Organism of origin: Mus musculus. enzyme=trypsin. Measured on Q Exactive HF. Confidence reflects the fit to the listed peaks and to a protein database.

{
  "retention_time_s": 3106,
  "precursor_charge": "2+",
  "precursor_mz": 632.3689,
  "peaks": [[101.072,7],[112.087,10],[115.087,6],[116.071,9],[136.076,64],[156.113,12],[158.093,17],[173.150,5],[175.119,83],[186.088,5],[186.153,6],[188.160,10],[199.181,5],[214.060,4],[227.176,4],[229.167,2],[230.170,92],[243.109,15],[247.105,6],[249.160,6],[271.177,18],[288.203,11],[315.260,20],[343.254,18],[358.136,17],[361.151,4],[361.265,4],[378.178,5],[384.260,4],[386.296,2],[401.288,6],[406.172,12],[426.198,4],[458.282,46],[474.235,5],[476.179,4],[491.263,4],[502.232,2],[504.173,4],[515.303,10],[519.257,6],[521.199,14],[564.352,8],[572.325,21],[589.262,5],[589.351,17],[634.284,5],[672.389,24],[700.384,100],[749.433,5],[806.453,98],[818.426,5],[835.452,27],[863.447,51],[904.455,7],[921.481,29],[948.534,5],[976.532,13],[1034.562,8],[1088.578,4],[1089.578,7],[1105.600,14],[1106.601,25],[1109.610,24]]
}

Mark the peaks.
175.119 = y1, 288.203 = y2, 401.288 = y3, 564.352 = y4, 749.433 = y6, 806.453 = y7, 921.481 = y8, 343.254 = b1, 458.282 = b2, 515.303 = b3, 572.325 = b4, 700.384 = b5, 863.447 = b6, 976.532 = b7, 158.093 = y1-NH3, 271.177 = y2-NH3, 384.260 = y3-NH3, 904.455 = y8-NH3, 315.260 = a1, 672.389 = a5, 835.452 = a6, 948.534 = a7, 186.088 = GQ internal, 199.181 = IL-CO internal, 227.176 = IL internal, 243.109 = GGQ internal, 358.136 = DGGQ internal, 406.172 = GGQY internal, 101.072 = immonium Q, 112.087 = immonium R-NH3, 136.076 = immonium Y, 230.170 = cleaved tag

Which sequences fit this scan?
[TMT6plex]-IDGGQYILR
Conf.: very high
Alternative assignments: none

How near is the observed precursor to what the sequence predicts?
Expected m/z 632.3666; deviation +3.7 ppm.

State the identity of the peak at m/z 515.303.
The peak at m/z 515.303 is the ion b3, which here means the first 3 residues (IDG), charge 1+.

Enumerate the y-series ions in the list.
y1, y2, y3, y4, y6, y7 and y8.

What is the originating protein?
Titin (Ttn, A2ASS6), residues 25480 to 25488.